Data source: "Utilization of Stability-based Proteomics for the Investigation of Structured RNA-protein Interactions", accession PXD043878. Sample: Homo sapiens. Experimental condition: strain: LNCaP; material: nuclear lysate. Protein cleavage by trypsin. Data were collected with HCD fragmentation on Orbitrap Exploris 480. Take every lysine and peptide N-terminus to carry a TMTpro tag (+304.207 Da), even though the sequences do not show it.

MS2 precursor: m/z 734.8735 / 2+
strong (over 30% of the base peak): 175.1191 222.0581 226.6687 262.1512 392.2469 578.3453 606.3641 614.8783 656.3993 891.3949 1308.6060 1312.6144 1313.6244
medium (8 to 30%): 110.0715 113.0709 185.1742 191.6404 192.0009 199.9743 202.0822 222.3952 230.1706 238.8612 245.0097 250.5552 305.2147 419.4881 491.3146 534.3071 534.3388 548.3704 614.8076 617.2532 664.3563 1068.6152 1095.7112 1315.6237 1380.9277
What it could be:
#1 SVSPCSNVESR [very high, 99%]
Elemental formula: C53[13C]7H102N16[15N]2O22S
Mass error: +0.8 ppm
Order not fixed by the main ion series: P4-E9
Matched peaks: 175.1191 (y1), 262.1512 (y2), 891.3949 (y8), 392.2469 (b1), 491.3146 (b2), 578.3453 (b3), 305.2147 (intact tag)